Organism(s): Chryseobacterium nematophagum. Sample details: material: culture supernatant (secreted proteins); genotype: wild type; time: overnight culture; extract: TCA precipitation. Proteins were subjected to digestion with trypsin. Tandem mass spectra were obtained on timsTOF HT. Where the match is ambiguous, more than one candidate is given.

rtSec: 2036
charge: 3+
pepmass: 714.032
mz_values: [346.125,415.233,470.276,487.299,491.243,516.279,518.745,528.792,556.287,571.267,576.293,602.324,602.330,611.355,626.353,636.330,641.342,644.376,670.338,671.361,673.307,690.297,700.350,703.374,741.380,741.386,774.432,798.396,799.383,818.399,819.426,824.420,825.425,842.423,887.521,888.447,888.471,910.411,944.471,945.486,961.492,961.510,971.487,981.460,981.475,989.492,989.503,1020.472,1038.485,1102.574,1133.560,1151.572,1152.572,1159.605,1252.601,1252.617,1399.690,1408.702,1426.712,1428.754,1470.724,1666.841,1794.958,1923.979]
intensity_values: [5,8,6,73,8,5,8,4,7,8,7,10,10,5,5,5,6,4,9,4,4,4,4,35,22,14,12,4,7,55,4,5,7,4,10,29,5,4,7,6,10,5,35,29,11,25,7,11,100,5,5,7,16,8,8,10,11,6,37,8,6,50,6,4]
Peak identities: 346.125 b3; 415.233 int(PVAF); 470.276 y4-NH3; 487.299 y4; 491.243 y8++; 516.279 int(PVAFT); 571.267 b5; 576.293 y10++; 602.324 y5; 670.338 b6; 700.350 y12++; 703.374 y6; 741.380 b7; 818.399 y7; 825.425 y15-NH3++; 888.447 b8; 910.411 b17-H2O++; 971.487 b9-H2O; 981.460 y8; 989.492 b9; 1020.472 y9-H2O; 1038.485 y9; 1102.574 b10; 1133.560 y10-H2O; 1151.572 y10; 1159.605 b11; 1252.617 y11; 1399.690 y12; 1470.724 y13; 1666.841 y15; 1794.958 y16; 1923.979 y17
Proposed sequence: TDEKPVAFTLGYDTDPSRK
Conf.: 99%
Alternative assignments: none
Calculated mass: 2139.0484 Da
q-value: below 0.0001